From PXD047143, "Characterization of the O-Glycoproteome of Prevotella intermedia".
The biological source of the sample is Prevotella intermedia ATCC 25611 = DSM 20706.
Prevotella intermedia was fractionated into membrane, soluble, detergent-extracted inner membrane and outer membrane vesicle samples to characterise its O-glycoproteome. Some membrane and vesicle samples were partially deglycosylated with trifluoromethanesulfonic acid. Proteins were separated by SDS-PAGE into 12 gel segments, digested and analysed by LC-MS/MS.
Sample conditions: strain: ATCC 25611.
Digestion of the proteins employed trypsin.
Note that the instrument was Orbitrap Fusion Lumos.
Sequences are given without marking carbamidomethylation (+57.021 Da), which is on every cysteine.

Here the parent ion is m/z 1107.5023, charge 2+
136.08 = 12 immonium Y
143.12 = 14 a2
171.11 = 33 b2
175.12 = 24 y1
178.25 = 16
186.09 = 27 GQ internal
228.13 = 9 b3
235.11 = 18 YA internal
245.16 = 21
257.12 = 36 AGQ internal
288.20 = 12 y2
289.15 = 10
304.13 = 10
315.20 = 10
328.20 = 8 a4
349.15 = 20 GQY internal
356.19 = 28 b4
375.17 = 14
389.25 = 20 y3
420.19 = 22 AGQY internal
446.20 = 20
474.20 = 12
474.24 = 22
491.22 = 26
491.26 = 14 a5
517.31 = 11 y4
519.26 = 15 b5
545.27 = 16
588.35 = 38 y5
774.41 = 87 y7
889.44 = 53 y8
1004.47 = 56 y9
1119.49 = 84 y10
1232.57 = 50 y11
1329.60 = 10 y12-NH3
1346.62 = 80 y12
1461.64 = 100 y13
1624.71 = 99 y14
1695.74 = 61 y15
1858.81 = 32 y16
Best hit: VAGQYAYDNLDDDGEAQTLR (very high)
Modifications: none
Elemental formula: C93H140N26O37
Calculated monoisotopic mass: 2212.9873 Da
Cleavages seen: 17 of 19
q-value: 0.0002
Measured neutral mass: 2212.990 Da
Specificity: one end was not made by the enzyme